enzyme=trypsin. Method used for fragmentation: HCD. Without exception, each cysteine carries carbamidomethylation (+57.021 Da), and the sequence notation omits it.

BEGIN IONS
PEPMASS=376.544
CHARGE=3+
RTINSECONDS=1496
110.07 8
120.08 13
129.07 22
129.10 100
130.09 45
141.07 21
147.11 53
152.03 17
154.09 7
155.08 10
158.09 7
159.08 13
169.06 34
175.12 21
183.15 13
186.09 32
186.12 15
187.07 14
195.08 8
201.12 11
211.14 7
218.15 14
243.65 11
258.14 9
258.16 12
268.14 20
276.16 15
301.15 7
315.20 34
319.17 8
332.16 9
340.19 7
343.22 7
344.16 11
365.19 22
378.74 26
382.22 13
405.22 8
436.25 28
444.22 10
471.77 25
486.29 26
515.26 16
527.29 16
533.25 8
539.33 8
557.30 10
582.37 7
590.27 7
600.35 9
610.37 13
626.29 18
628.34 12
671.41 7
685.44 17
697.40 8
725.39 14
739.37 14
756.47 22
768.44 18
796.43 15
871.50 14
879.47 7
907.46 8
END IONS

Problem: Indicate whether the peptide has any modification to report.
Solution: Yes, specifically deamidation on N4.

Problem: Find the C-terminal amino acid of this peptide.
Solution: Lysine, i.e. K.

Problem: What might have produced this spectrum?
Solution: GQAN(+0.98)ATRIPAK
Confidence in the match: very strong

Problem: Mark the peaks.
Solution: 147.11 (y1 +K), 218.15 (y2 +A), 315.20 (y3 +P), 685.44 (y6 +TRI), 343.22 (y6^2), 756.47 (y7 +A), 378.74 (y7^2), 871.50 (y8 +N(+0.98)), 436.25 (y8^2), 471.77 (y9^2 +A), 186.09 (b2 +GQ), 129.10 (y1-H2O), 130.09 (y1-NH3), 201.12 (y2-NH3), 527.29 (y10-NH3^2), 169.06 (b2-NH3), 158.09 (a2), 444.22 (internal N(+0.98)ATR)

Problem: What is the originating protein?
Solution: Microtubule-associated protein tau (MAPT, P10636), residues 481 to 491.